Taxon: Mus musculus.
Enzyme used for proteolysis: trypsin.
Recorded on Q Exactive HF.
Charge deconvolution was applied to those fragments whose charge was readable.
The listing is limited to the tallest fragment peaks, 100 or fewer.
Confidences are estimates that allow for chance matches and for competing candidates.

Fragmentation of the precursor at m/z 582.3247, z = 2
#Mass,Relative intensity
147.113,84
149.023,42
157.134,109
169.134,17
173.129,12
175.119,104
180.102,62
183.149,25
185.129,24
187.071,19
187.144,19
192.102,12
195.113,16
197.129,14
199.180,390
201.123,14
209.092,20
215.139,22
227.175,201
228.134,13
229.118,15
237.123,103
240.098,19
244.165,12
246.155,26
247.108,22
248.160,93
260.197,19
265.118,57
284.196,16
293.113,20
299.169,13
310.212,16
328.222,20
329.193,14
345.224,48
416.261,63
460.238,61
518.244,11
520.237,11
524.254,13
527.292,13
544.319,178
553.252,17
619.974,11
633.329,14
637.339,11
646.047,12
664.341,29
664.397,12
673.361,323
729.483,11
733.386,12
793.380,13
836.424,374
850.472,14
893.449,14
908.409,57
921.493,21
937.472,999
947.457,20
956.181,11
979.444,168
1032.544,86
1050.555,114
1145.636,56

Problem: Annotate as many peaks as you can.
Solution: 175.119 (y1), 246.155 (y2), 345.224 (y3), 416.261 (y4), 544.319 (y5), 673.361 (y6), 836.424 (y7), 937.472 (y8), 1050.555 (y9), 227.175 (b2), 328.222 (b3), 527.292 (y5-NH3), 460.238 (y8-H2O++), 1032.544 (y9-H2O), 310.212 (b3-H2O), 199.180 (a2), 187.144 (LT-CO internal), 197.129 (LT-H2O internal), 215.139 (LT internal), 237.123 (TY-CO internal), 247.108 (TY-H2O internal), 265.118 (TY internal), 293.113 (YE internal), 299.169 (QAV internal)

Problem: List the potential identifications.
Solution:
1. ILTYEQAVAR (prob. 0.99)

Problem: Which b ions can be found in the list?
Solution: b2 and b3.

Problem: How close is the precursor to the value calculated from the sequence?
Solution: The error is +0.2 ppm relative to the theoretical m/z of 582.3246.